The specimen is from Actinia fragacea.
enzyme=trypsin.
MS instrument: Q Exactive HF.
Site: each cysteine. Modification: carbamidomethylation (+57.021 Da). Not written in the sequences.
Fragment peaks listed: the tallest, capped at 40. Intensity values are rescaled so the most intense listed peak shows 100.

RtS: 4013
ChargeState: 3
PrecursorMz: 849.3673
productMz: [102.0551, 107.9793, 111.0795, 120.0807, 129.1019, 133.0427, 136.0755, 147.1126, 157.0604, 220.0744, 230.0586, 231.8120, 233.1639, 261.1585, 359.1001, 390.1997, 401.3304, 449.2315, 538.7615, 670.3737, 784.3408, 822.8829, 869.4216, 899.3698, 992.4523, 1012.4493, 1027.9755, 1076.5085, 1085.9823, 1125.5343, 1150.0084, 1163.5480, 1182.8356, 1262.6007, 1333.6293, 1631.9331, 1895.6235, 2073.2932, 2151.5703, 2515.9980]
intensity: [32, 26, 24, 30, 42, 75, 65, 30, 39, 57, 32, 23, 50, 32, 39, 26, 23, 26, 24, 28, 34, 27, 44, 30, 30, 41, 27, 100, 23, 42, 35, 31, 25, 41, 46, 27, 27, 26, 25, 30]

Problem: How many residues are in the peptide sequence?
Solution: 22 residues long.

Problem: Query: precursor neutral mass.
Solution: It is 2545.080 Da, since (m/z − 1.00728) × 3 gives that value.

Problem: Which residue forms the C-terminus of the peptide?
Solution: That is lysine (K).

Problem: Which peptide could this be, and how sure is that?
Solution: CSEDADMLQYAHLLDDGYSQSK, probability 0.99

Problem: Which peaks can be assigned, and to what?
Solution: 133.04 is a1; 136.08 is imm. Y; 220.07 is a2; 1333.63 is y12; 869.42 is y15++; 129.10 is y1-H2O; 1125.53 is y10; 1262.60 is y11; 1012.45 is y9; 359.10 is b3-H2O; 1150.01 is y20++; 784.34 is y7; 102.06 is imm. E; 230.06 is b2-H2O; 147.11 is y1; 992.45 is y17++; 899.37 is y8; 1027.98 is y18++; 449.23 is y4

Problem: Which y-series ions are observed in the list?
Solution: y1, y4, y7, y8, y9, y10, y11, y12, y15, y17, y18 and y20.

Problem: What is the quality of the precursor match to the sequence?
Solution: Calculated m/z 849.3652 implies an error of +2.5 ppm.

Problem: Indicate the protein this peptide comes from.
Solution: Fatty acid synthase (LOC116293639, A0A6P8HWC5, Actinia tenebrosa), residues 817 to 838.